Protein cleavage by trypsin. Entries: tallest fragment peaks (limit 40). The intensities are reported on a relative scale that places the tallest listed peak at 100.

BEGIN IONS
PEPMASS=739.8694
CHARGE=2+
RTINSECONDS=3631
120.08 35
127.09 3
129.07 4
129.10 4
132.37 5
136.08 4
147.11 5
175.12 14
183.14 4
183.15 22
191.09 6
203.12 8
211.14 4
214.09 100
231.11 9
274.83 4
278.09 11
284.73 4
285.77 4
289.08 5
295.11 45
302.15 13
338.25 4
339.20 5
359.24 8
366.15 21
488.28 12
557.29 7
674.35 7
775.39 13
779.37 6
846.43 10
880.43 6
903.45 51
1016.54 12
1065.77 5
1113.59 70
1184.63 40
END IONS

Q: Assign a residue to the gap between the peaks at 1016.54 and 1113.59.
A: Between the peaks lies a gap of 97.05, matching proline (P), for which the residue mass is 97.05.

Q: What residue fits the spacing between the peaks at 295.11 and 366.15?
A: The peaks are 71.04 apart, matching alanine (A) with residue mass 71.04.

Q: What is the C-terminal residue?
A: Arginine [R].

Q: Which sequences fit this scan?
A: FM[+15.9949]APIGATADELAR
Confidence: firm

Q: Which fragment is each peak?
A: 175.12 (y1); 359.24 (y3); 488.28 (y4); 674.35 (y6); 775.39 (y7); 846.43 (y8); 903.45 (y9); 1016.54 (y10); 1113.59 (y11); 1184.63 (y12); 295.11 (b2); 366.15 (b3); 231.11 (b2-CH4SO); 302.15 (b3-CH4SO); 129.07 (internal GA); 183.15 (internal PI-CO); 211.14 (internal PI); 339.20 (internal APIG); 120.08 (imm. F)

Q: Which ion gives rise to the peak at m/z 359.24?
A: mz=359.24; ion=y3; description=the last 3 residues (LAR), charge 1+

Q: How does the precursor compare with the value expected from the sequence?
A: The calculated value is m/z 739.8690, and the resulting error is +0.5 ppm.

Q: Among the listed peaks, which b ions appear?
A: b2 and b3.

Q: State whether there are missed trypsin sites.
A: None were missed.